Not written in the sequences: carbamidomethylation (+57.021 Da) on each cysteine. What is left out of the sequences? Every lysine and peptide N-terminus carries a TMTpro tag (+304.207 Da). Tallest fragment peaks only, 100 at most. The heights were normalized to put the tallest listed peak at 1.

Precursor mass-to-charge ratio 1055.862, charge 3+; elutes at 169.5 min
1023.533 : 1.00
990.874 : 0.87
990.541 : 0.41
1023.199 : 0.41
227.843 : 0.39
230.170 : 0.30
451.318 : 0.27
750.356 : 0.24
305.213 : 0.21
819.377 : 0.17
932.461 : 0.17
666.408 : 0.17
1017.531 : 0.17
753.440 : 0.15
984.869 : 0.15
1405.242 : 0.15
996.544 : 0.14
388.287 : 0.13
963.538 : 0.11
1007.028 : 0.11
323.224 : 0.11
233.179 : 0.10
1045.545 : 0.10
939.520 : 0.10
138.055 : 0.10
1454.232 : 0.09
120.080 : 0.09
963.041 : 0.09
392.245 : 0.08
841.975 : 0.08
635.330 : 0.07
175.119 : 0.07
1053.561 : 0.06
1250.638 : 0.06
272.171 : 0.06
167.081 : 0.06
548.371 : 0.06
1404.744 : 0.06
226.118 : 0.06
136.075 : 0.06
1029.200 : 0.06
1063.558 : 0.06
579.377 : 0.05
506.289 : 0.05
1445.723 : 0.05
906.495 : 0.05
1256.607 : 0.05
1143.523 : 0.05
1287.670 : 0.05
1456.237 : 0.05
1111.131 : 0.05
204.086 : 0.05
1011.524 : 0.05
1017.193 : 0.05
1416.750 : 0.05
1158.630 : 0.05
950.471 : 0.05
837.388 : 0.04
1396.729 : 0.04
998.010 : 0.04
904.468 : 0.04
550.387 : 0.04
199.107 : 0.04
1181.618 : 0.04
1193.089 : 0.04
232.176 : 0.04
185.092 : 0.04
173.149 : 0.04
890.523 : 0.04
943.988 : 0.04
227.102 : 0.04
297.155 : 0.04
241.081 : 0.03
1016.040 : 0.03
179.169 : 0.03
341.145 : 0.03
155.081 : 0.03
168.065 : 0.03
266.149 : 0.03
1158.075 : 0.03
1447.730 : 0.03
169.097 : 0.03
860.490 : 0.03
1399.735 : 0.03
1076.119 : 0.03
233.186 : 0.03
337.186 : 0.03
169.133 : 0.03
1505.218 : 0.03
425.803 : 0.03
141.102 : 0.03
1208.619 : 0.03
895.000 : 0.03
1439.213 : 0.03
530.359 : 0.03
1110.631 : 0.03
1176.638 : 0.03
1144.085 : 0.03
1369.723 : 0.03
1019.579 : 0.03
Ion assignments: whole tag at 305.213 | b1 at 392.245 | y1 at 451.318 | b2 at 506.289 | y2 at 579.377 | b3 at 635.330 | y3 at 666.408 | b4 at 750.356 | y4 at 753.440 | b5-H3PO4 at 819.377 | y9-H3PO4²⁺ at 841.975 | b10-H3PO4²⁺ at 860.490 | y10-H3PO4²⁺ at 906.495 | b6-H3PO4 at 932.461 | y5 at 939.520 | b11-H3PO4²⁺ at 943.988 | y11-H3PO4²⁺ at 963.041 | y11-H3PO4²⁺ isotope at 963.538 | y12-H3PO4²⁺ at 1019.579 | parent-H3PO4³⁺ at 1023.199 | parent-H3PO4³⁺ isotope at 1023.533 | b7-H3PO4 at 1045.545 | y6 at 1053.561 | y13-H3PO4²⁺ at 1076.119 | b7 at 1143.523 | b14-H3PO4²⁺ at 1158.075 | b8-H3PO4 at 1158.630 | y7 at 1181.618 | y14²⁺ at 1208.619 | y8-H3PO4 at 1250.638 | b8 at 1256.607 | b9-H3PO4 at 1287.670
Potential peptides:
1) SNEDS(+79.97)LILEKS(+79.97)QNWSSQK (firm)
Modifications: phosphorylation on S5 and phosphorylation on S11 | Elemental formula: C112[13C]21H218N28[15N]6O49P2 | Matched intensity: 43% | Bonds covered: 13 of 17 | Organism: Homo sapiens | Neutral mass: 3164.564 Da | Order taken from the database: S5-I7, E9-S11

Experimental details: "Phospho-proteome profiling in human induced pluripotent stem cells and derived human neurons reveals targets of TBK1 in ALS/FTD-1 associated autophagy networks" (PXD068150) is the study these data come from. The analysed material came from Homo sapiens. The peptides result from digestion with trypsin. Fragmentation | HCD.